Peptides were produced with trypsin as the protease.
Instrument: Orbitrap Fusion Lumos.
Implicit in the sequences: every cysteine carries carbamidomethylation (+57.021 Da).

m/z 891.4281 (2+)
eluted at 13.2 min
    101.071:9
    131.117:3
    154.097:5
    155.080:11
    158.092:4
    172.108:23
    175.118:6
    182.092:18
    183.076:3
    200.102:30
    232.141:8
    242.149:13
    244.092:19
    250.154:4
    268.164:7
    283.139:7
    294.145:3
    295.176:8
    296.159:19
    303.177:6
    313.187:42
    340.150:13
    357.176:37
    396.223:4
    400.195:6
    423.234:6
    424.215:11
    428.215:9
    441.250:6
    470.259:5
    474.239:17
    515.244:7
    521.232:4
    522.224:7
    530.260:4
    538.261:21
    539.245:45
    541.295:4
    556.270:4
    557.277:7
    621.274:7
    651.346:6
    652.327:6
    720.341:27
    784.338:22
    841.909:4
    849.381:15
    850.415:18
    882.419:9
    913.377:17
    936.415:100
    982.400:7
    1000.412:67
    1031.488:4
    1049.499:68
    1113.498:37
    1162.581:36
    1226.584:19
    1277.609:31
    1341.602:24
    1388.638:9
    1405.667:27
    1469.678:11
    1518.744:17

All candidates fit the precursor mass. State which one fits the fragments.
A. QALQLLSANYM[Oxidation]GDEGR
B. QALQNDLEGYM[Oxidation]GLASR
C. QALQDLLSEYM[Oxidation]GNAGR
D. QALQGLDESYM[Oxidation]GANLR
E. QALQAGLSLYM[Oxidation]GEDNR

Answer: C

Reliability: very high, 99%
Labelled peaks: 101.071 -> a1, 158.092 -> y1-NH3, 172.108 -> a2, 175.118 -> y1, 182.092 -> b2-H2O, 183.076 -> b2-NH3, 200.102 -> b2, 232.141 -> y2, 242.149 -> LQ internal, 244.092 -> QD internal, 295.176 -> b3-H2O, 296.159 -> b3-NH3, 303.177 -> y3, 313.187 -> b3, 357.176 -> LQD internal, 400.195 -> y4-NH3, 423.234 -> b4-H2O, 424.215 -> b4-NH3, 428.215 -> ALQD internal, 441.250 -> b4, 470.259 -> LQDL internal, 474.239 -> y5, 538.261 -> b5-H2O, 539.245 -> b5-NH3, 556.270 -> b5, 557.277 -> y6-CH4SO, 621.274 -> y6, 651.346 -> b6-H2O, 652.327 -> b6-NH3, 720.341 -> y7-CH4SO, 784.338 -> y7, 849.381 -> y8-CH4SO, 882.419 -> precursor-H2O++, 913.377 -> y8, 936.415 -> y9-CH4SO, 982.400 -> y9-H2O, 1000.412 -> y9, 1049.499 -> y10-CH4SO, 1113.498 -> y10, 1162.581 -> y11-CH4SO, 1226.584 -> y11, 1277.609 -> y12-CH4SO, 1341.602 -> y12, 1405.667 -> y13-CH4SO, 1469.678 -> y13, 1518.744 -> y14-CH4SO